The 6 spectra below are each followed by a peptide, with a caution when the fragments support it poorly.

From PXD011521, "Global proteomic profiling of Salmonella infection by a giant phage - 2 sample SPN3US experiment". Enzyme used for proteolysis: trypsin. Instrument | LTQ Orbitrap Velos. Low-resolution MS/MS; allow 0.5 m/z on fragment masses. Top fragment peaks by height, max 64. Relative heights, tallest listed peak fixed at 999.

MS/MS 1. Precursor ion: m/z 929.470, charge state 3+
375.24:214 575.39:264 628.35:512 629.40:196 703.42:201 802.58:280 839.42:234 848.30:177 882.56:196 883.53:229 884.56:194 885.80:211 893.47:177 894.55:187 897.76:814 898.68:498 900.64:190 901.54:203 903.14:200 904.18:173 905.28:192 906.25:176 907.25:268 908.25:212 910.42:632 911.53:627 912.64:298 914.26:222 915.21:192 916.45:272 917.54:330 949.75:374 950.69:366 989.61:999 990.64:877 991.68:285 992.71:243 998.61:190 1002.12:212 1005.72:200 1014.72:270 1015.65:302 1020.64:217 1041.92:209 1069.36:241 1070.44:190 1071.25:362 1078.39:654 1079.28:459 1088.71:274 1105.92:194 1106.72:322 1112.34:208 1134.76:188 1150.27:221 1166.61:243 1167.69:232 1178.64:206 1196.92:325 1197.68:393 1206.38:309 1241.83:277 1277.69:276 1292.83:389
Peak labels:
- y8, 949.75
- y24^2+ or b24^2+, 1206.38
- b10, 1015.65
- y7, 802.58
- b25^2+, 1241.83
- b12, 1277.69
- y5, 575.39
- b18^2+, 883.53
- y9, 1020.64
- y3 or b3, 375.24
- b11, 1178.64
- y6, 703.42
- b10-NH3, 998.61
ID: FNIGQGIDGLYVGGSTGEAFVQSLAER selected as M+1 [90%]

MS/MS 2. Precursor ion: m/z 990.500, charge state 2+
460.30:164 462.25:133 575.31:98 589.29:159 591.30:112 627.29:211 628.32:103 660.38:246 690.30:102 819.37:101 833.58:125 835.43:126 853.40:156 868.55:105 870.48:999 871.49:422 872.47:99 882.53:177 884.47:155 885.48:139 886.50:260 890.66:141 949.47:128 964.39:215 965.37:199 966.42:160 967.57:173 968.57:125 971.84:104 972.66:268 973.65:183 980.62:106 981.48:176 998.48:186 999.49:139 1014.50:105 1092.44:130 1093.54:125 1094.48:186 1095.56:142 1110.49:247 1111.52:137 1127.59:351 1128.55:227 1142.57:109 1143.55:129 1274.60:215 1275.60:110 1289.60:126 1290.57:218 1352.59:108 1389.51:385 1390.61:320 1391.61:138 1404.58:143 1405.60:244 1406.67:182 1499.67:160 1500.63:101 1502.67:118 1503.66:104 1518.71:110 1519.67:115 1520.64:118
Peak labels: none
ID: unidentified

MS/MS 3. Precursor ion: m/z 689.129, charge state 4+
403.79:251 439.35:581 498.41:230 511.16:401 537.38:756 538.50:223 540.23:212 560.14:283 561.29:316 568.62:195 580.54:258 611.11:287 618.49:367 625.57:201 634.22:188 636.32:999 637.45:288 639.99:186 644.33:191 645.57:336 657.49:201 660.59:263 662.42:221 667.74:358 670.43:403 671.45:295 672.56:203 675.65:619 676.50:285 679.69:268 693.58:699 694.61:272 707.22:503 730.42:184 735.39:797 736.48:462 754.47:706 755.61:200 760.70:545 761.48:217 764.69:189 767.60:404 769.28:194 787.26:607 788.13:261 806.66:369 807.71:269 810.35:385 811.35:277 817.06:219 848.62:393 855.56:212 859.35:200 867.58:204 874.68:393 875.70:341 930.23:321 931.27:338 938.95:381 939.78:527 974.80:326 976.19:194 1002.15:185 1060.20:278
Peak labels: none
ID: unknown

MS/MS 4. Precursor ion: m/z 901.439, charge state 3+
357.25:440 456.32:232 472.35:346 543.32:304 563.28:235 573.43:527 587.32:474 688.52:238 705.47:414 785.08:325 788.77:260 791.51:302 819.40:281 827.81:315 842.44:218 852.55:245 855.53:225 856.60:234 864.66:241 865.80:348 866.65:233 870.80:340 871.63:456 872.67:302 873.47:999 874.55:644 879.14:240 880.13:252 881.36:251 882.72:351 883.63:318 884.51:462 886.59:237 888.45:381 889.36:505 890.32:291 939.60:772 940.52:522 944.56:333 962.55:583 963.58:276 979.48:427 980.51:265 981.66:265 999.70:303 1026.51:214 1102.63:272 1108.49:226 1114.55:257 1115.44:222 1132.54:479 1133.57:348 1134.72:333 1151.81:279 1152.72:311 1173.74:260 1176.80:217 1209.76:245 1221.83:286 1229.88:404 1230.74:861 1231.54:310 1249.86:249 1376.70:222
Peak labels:
- b9-H2O, 873.47
- b9-H2O M+1, 874.55
- b10, 962.55
- y5, 573.43
- y3, 357.25
- y4, 472.35
- b17^2+ or y15^2+, 870.80
- b10-H2O, 944.56
- y18^2+, 999.70
- b22^2+, 1173.74
- b5, 563.28
- y14^2+, 842.44
ID: SALQYAASVAGLM(+31.99)ITTEC(+57.02)MVTDLPK [25%] / SALQYAASVAGLMITTEC(+57.02)M(+31.99)VTDLPK [10%]

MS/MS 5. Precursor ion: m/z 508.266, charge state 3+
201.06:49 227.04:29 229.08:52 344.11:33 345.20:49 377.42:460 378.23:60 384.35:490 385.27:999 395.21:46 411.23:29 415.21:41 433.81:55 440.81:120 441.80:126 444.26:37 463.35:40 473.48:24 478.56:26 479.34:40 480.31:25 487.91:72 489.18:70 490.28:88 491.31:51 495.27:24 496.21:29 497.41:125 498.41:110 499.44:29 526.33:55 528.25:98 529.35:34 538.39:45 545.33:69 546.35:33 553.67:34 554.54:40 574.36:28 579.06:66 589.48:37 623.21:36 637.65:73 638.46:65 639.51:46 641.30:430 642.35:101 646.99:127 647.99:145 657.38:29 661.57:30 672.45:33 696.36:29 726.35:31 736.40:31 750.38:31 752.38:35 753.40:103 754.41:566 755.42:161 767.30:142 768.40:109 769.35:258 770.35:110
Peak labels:
- y7^2+, 385.27
- b7, 754.41
- b7^2+ or y3-H2O, 377.42
- b6, 641.30
- y7, 769.35
- b7 M+1, 755.42
- y12^2+, 647.99
- y8^2+, 441.80
- y7 M+1, 770.35
- b6 M+1, 642.35
- b5, 528.25
- b2, 229.08
- a2, 201.06
- y3, 395.21
- b4, 415.21
- b5 M+1, 529.35
- b3, 344.11
ID: DLDAILIP(+15.99)GGFGYR [70%]

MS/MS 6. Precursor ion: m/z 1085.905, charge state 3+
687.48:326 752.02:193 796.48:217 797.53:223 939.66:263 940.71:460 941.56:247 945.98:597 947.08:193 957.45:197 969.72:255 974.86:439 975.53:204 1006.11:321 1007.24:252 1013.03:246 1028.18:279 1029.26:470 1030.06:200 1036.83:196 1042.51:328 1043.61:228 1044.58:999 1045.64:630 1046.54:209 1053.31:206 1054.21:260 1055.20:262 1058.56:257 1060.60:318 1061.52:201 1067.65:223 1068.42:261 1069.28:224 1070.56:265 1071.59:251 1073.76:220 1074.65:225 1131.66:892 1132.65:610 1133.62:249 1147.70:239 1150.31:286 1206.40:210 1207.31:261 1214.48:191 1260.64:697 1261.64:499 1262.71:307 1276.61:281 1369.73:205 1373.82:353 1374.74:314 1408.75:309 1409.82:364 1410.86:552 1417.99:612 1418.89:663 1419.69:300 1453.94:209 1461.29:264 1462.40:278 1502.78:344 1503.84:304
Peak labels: none
ID: unidentified